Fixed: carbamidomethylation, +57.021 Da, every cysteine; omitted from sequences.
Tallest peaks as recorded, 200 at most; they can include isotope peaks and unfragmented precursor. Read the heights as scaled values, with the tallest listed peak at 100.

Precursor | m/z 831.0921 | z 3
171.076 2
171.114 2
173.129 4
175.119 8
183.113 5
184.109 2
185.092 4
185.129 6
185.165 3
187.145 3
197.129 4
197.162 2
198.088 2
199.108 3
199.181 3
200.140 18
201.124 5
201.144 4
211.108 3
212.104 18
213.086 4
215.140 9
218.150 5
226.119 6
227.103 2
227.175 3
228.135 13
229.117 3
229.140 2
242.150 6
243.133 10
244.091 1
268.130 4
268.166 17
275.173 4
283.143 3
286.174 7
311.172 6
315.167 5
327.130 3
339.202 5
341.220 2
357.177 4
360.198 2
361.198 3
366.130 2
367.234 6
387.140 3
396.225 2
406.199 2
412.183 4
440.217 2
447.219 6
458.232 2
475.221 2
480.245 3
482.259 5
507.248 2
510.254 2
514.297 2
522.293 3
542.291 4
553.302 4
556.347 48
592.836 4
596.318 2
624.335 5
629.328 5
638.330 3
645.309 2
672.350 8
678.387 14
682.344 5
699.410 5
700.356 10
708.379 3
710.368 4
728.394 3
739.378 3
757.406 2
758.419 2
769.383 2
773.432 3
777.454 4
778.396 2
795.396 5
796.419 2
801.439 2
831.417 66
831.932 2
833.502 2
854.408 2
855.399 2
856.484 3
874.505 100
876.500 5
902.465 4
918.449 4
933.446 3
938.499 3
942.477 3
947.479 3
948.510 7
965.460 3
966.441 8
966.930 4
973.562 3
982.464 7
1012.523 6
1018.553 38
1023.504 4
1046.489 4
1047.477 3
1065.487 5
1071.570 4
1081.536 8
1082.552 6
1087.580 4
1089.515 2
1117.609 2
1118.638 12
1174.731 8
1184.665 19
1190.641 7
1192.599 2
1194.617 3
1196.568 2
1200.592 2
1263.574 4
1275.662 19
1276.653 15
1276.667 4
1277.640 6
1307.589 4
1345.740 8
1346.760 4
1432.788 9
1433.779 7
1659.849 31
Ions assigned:
197.129 y3^2+
522.293 y4
678.387 y6
777.454 y7
874.505 y8
973.562 y9
1184.665 y11
592.836 y11^2+
243.133 b2
700.356 b7
942.477 b9
1307.589 b12
856.484 y8-H2O
510.254 b5-H2O
682.344 b7-H2O
215.140 a2
268.166 internal ATL-H2O
286.174 internal ATL
311.172 internal PNV
327.130 internal DPN
357.177 internal PSTA
366.130 internal SYD
482.259 internal PVGVE
629.328 internal PVGVEF
Rank 1: LEPSTATLESYDPNVPVGVEFVK [very likely]
Elemental formula: C113H175N25O38
Precursor mass error: +0.6 ppm
Backbone bonds with an ion: 10 of 22
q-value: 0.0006
Protein: Matrin 3-like 1.2 isoform X1 (matr3l1.2, A0AC58H6E7)
Location: 1083-1105
Precursor neutral mass: 2490.254 Da
Order not fixed by the main ion series: L1-E2, P3-T7, L8-E9, S10-D12, P13-N14, G18-V19, F21-K23

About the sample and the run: The sample originates from Danio rerio. Homogenized mandible tissue protein (200 µg) digested by FASP with LysC and trypsin, C18 desalted; nanoUPLC 180 min reversed-phase gradient on Q Exactive HF, positive ESI, Top15 data-dependent HCD. Conditions of this sample: material: regenerating mandible tissue. Enzyme used for proteolysis: trypsin. Run on Q Exactive HF. Note that fragments of known charge are reported as if singly charged.